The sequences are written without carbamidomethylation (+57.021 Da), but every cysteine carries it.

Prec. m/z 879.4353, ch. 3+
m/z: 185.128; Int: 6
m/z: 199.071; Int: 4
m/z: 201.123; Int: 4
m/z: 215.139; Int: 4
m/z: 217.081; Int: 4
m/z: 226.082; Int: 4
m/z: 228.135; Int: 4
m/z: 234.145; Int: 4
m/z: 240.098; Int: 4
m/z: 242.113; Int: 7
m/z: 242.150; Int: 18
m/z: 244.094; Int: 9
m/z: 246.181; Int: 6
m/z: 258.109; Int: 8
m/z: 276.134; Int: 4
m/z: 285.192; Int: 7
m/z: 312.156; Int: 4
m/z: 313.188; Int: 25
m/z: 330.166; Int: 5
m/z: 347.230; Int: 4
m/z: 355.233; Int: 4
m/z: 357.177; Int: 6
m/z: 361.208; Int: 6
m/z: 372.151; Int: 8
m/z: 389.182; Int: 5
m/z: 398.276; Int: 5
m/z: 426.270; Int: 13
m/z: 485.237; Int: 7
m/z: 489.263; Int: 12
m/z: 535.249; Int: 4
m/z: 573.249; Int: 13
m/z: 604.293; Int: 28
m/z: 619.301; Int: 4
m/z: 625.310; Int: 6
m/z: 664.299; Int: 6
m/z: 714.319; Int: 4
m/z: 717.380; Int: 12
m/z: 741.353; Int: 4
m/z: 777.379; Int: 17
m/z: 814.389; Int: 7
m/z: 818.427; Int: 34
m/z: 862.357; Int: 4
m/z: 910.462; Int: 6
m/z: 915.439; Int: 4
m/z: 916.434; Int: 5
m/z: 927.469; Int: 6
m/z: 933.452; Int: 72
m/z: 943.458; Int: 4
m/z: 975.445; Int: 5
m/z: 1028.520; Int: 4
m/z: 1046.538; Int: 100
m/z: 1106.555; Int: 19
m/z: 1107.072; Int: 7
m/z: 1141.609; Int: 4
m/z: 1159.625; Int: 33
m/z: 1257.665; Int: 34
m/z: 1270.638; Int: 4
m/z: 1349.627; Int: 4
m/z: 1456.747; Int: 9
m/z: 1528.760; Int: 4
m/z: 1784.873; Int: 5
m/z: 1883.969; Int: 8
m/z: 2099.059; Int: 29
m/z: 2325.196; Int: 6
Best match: ASTFQELSELNEQILDTLDQDVK
ID confidence: 99%
Precursor mass error: -0.9 ppm
Share of listed intensity explained: 69%
Bond coverage: 14 of 22
Source protein: Uncharacterized protein col6a3 isoform X1 (col6a3, A0AC58GGD6)
Protein's organism: Danio rerio
Measured neutral mass: 2635.284 Da
Residues whose order the peaks leave open: A1-Q5, S8-L10, N11-E12, V22-K23
Ions assigned: [(199.071, "internal SE-H2O"), (201.123, "internal LS"), (215.139, "internal TL"), (217.081, "internal SE"), (226.082, "internal NE-H2O"), (228.135, "internal LN"), (240.098, "internal QE-H2O"), (242.113, "b3-H2O+"), (242.150, "internal QI"), (244.094, "internal NE"), (246.181, "y2+"), (258.109, "internal QE"), (276.134, "internal FQ"), (312.156, "internal ELS-H2O"), (330.166, "internal ELS"), (355.233, "internal QIL"), (357.177, "internal ELN"), (361.208, "y3+"), (372.151, "internal NEQ"), (389.182, "b4-H2O+"), (485.237, "internal LNEQ"), (489.263, "y4+"), (535.249, "b5+"), (604.293, "y5+"), (664.299, "b6+"), (717.380, "y6+"), (777.379, "b7+"), (818.427, "y7+"), (915.439, "y8-H2O+"), (916.434, "y8-NH3+"), (933.452, "y8+"), (975.445, "b9-H2O+"), (1028.520, "y9-H2O+"), (1046.538, "y9+"), (1106.555, "b10+"), (1141.609, "y10-H2O+"), (1159.625, "y10+"), (1270.638, "y11-NH3+"), (1349.627, "b12+")]

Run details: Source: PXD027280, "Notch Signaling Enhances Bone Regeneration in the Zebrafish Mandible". The specimen is from Danio rerio. Recorded for this sample: material: regenerating mandible tissue. For digestion, trypsin was used. MS used: Q Exactive HF. The peak lists were processed by MaxQuant, which moves fragments of known charge to their 1+ m/z.